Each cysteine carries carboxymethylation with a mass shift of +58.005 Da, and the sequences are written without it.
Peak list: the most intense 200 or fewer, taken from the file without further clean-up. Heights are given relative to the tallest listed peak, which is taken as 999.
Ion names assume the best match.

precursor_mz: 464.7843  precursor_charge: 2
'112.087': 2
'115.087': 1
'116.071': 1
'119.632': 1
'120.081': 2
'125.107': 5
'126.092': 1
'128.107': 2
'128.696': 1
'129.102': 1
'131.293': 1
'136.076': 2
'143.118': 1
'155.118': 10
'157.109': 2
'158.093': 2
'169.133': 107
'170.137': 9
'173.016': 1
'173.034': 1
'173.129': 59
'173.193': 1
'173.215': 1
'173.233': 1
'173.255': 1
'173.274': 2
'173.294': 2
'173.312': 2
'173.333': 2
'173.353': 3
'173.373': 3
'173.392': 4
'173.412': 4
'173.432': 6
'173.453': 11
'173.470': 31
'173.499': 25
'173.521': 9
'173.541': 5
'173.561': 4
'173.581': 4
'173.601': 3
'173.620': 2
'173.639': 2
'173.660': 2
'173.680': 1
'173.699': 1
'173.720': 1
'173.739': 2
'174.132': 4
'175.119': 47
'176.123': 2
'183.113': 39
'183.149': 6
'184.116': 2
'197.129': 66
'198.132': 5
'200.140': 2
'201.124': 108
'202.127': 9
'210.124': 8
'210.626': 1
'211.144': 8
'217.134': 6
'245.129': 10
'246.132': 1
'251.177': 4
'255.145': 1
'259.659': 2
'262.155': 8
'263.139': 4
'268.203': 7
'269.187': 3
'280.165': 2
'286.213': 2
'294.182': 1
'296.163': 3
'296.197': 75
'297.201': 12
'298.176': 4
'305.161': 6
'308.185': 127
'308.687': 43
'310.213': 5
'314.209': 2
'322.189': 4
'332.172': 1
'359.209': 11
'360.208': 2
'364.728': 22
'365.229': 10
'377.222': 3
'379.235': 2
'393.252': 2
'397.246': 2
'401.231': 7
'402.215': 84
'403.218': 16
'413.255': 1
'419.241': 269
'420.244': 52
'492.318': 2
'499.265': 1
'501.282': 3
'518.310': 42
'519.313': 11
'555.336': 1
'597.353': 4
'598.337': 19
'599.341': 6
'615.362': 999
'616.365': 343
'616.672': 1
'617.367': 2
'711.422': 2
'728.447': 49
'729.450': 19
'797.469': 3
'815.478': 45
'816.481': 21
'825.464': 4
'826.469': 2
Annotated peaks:
y1+ +R: 175.119
y2+ +F: 322.189
y3+ +P: 419.241
y4+ +V: 518.310
y4++: 259.659
y5+ +P: 615.362
y5++: 308.185
y6+ +I: 728.447
y6++: 364.728
y7+ +S: 815.478
b2+ +LS: 201.124
b3+ +I: 314.209
y1-H2O+: 157.109
y1-NH3+: 158.093
y2-NH3+: 305.161
y3-H2O+: 401.231
y3-NH3+: 402.215
y4-NH3+: 501.282
y5-NH3+: 598.337
y6-NH3+: 711.422
y7-H2O+: 797.469
b2-H2O+: 183.113
b3-H2O+: 296.197
b4-H2O+: 393.252
b5-H2O+: 492.318
a2+: 173.129
a3+: 286.213
internal-PV-CO: 169.133
internal-IP-CO: 183.149
internal-PV: 197.129
internal-IP: 211.144
internal-PF-CO: 217.134
internal-PF: 245.129
internal-SIP-H2O: 280.165
internal-PVP: 294.182
internal-SIP: 298.176
internal-IPV: 310.213
internal-SIPV: 397.246
imm(R-NH3): 112.087
imm(F): 120.081
internal-PV-CO iso1: 170.137
y1+ iso1: 176.123
b2-H2O+ iso1: 184.116
internal-PV iso1: 198.132
b2+ iso1: 202.127
internal-PF iso1: 246.132
b3-H2O+ iso1: 297.201
y5++ iso1: 308.687
y6++ iso1: 365.229
y3-NH3+ iso1: 403.218
y3+ iso1: 420.244
y4+ iso1: 519.313
y5-NH3+ iso1: 599.341
y5+ iso1: 616.365
y5+ iso2: 617.367
y6+ iso1: 729.450
y7+ iso1: 816.481
Rank 1: LSIPVPFR
Conf.: firm
Modified residues: none
Bond coverage: 7 of 7
Observed mass: 927.554 Da
Order taken from the database: none

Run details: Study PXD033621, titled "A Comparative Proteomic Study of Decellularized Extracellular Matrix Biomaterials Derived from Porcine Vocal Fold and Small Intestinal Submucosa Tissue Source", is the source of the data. The sample comes from Sus scrofa. The study compares the proteomes of decellularized extracellular matrix (dECM) biomaterials from two porcine tissue sources. Native vocal fold tissue, vocal fold dECM, and a commercial small intestinal submucosa dECM were each analysed in six runs. Proteins were subjected to digestion with trypsin. The instrument in this experiment was Orbitrap Fusion.